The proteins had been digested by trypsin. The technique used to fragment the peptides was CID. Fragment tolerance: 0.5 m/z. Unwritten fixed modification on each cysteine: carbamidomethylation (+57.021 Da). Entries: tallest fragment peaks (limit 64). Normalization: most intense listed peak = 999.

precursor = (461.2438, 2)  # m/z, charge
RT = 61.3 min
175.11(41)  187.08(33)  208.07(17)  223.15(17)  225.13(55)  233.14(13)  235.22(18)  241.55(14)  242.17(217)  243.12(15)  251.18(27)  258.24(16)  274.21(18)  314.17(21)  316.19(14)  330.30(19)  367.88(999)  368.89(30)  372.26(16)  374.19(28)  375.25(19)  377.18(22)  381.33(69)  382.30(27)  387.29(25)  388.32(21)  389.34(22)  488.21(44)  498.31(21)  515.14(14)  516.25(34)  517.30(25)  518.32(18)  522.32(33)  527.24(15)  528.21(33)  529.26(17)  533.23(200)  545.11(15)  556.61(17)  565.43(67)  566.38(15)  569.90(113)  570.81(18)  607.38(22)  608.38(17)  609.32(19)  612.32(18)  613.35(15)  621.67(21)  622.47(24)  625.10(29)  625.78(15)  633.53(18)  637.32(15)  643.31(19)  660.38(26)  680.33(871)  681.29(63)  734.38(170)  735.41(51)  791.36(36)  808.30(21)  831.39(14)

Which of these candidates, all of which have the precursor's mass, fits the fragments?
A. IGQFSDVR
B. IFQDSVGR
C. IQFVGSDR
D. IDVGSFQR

C, namely IQFVGSDR. Series b and y, matched ions: 5 for A, 4 for B, 9 for C and 2 for D.

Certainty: 0.99
Ion assignments: 175.11 -> y1; 225.13 -> b2-NH3; 242.17 -> b2; 377.18 -> y3; 389.34 -> b3; 488.21 -> b4; 516.25 -> y5-NH3; 528.21 -> b5-NH3; 533.23 -> y5; 680.33 -> y6; 681.29 -> y6+i; 791.36 -> y7-NH3; 808.30 -> y7